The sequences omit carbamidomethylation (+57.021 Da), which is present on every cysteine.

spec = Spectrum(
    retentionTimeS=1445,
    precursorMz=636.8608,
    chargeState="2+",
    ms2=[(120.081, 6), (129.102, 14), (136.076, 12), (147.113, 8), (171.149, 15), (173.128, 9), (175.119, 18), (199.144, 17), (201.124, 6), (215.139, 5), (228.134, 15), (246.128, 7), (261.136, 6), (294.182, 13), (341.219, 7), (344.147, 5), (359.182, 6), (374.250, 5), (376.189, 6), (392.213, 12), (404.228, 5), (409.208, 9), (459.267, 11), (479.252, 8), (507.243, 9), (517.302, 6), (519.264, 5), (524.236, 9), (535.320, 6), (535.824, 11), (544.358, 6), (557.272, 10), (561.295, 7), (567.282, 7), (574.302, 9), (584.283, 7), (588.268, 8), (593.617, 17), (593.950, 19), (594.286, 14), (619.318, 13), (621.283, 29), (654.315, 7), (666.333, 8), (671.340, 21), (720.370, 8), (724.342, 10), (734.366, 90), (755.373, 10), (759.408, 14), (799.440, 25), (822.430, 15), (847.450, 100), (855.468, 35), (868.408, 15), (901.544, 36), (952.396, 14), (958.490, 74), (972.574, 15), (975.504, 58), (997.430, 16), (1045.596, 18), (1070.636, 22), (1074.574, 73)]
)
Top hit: VVVQLLNDSSAK (confidence 0.99)
Monoisotopic mass: 1271.7085 Da | Intensity explained: 49% | Cleavages seen: 8 of 11 | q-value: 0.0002 | Source protein: Uncharacterized protein (PPAR00522_LOCUS12321, A0A7S0YHE1) | Order taken from the database: S9-A11
Ion assignments:
147.11 → y1
392.21 → y4
507.24 → y5
621.28 → y6
734.37 → y7
847.45 → y8
975.50 → y9
1074.57 → y10
199.14 → b2
129.10 → y1-H2O
201.12 → y2-NH3
958.49 → y9-NH3
479.25 → y9-H2O++
171.15 → a2
228.13 → int. VQ
341.22 → int. VQL

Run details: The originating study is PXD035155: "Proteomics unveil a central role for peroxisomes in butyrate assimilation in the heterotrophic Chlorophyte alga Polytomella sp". Source organism: Polytomella sp. SAG 198.80. Sample details: strain: SAG 198.80; material: cells; medium: HAP medium with acetate (1 gC/L); time: exponential growth phase. The digestion used trypsin. Run on Q Exactive HF.